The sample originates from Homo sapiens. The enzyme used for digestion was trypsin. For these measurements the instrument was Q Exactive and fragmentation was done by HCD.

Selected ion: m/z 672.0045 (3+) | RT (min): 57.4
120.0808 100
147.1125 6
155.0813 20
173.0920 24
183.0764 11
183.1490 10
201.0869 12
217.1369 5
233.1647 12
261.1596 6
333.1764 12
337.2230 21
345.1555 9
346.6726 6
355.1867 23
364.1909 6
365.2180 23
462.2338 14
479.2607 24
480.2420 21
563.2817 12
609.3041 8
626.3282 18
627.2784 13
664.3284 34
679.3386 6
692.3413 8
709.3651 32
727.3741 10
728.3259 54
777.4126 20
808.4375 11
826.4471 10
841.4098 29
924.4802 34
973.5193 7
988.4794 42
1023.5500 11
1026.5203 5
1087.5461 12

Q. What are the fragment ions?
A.
- 147.1125: y1 +K
- 333.1764: y3 +GE
- 480.2420: y4 +F
- 627.2784: y5 +M[Oxidation]
- 728.3259: y6 +T
- 841.4098: y7 +L
- 988.4794: y8 +F
- 1087.5461: y9 +V
- 201.0869: b2 +EA
- 679.3386: b7
- 1026.5203: b10 +FTV
- 462.2338: y4-H2O
- 563.2817: y5-CH4SO
- 664.3284: y6-CH4SO
- 777.4126: y7-CH4SO
- 924.4802: y8-CH4SO
- 1023.5500: y9-CH4SO
- 183.0764: b2-H2O
- 173.0920: a2
- 155.0813: internal PG
- 233.1647: internal FL-CO
- 261.1596: internal FL
- 365.2180: internal PGPI
- 479.2607: internal PGPIN
- 626.3282: internal PGPINF
- 120.0808: F immonium

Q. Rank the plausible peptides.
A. EAPGPINFTVFLTM[Oxidation]FGEK
ID confidence: confident

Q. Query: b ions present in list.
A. b2, b7 and b10.